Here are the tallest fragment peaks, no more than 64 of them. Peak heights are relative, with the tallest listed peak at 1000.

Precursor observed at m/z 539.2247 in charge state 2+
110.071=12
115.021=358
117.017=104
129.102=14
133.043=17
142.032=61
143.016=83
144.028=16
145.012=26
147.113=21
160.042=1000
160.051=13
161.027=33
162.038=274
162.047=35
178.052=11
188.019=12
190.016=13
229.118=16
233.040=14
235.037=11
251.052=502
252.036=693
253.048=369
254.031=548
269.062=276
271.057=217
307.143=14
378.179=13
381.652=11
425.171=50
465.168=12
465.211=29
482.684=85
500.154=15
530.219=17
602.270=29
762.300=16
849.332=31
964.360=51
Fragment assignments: immonium H 110.07 | y1-H2O 129.10 | immonium C(cam) 133.04 | y1 147.11 | b2 229.12 | y2 307.14 | y3 378.18 | y6++ 381.65 | y7++ 425.17 | y4 465.21 | y8++ 482.68 | p-H2O++ 530.22 | y5 602.27 | y6 762.30 | y7 849.33 | y8 964.36
Peptide matches:
  LN(+0.98)SC(+57.02)HSAC(+57.02)K (0.90)
Modified residues: deamidation on N2, carbamidomethylation on C4 and carbamidomethylation on C8
Mass error: -2.8 ppm
Matched intensity: 8%
Backbone bonds with an ion: 8 of 8
Measured neutral mass: 1076.435 Da
Order not shown by the fragments: none

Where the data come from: The sample: organism: Glycine max; material: soybean protein isolate; extract: alkaline extraction, acid precipitation, soluble at pH 7.2, ultrafiltration 3 kDa. Enzyme: trypsin. Fragmentation was carried out by HCD, with Orbitrap Exploris 480 as the instrument.